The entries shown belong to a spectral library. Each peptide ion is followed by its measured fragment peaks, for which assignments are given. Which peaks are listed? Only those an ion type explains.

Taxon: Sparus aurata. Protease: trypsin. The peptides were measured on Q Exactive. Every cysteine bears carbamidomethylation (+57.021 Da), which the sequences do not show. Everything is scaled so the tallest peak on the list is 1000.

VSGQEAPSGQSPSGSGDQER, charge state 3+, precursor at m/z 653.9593
145.06 / 107 [internal SG],
157.10 / 158 [internal PS-CO],
159.11 / 101 [a2],
167.08 / 78 [internal PS-H2O],
169.10 / 95 [b2-H2O],
175.12 / 197 [y1],
185.09 / 242 [internal PS],
186.09 / 178 [internal GQ],
187.11 / 151 [b2],
273.12 / 174 [internal SGQ],
370.17 / 282 [internal PSGQ],
372.19 / 95 [b4],
402.16 / 88 [internal SGQE],
432.22 / 284 [y3],
457.20 / 237 [internal PSGQS],
466.71 / 285 [y9^2+],
510.22 / 90 [y10^2+],
544.27 / 81 [a6],
554.26 / 95 [b6-H2O],
572.27 / 183 [b6],
604.27 / 168 [y5],
691.30 / 108 [y6],
694.80 / 118 [y14^2+],
695.31 / 128 [y14^2+ iso1],
748.32 / 479 [y7],
835.35 / 599 [y8],
914.40 / 107 [y9-H2O],
932.41 / 1000 [y9],
1019.44 / 262 [y10]
Est. probability: 0.99